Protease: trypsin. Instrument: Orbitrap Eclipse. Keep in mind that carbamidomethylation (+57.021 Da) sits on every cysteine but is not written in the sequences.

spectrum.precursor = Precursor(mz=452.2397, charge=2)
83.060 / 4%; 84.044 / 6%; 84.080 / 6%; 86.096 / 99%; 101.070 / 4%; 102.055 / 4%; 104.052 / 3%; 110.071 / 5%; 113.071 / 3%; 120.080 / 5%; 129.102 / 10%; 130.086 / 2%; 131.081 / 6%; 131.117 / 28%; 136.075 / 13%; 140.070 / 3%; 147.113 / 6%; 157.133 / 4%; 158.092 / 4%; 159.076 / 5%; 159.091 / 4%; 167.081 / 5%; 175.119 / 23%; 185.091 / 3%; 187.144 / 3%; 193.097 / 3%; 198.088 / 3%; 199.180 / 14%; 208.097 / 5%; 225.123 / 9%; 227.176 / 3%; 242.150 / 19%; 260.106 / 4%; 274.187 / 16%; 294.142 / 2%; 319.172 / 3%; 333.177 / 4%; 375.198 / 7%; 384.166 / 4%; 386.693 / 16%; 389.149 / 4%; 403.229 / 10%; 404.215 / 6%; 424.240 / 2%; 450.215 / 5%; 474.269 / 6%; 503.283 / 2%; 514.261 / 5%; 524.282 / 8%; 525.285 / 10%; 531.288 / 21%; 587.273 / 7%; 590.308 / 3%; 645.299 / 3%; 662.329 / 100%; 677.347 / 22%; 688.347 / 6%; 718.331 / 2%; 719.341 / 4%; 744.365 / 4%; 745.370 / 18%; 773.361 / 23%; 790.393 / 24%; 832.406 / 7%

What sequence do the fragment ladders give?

With m/z 452.2397 and charge 2+, the precursor has a neutral mass of 902.465 Da.

y fragments, read from the C-terminus, starting with one water and one proton (19.018):
y1 175.119: +156.101 = R
y2 274.187: +99.068 = V
y3 403.229: +129.042 = E
y4 531.288: +128.059 = Q
y5 662.329: +131.041 = M
y6 790.393: +128.064 = Q
From: last y ion; to: whole peptide (MH+); difference: 113.08 = L/I

The peptide matched here is LQMQEVR; its mass is calculated as 902.464 Da. The steps do not tell L from I, so the letters chosen there are not shown by the ladders.

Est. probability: 99%
Assigned peaks:
mz,ion
84.044,E-H2O immonium
86.096,L/I immonium
101.070,Q immonium
102.055,E immonium
104.052,M immonium
158.092,y1-NH3
175.119,y1
225.123,b2-NH3
242.150,b2
260.106,int. QM
274.187,y2
386.693,y6-H2O^2
389.149,int. MQE
403.229,y3
514.261,y4-NH3
531.288,y4
645.299,y5-NH3
662.329,y5
773.361,y6-NH3
790.393,y6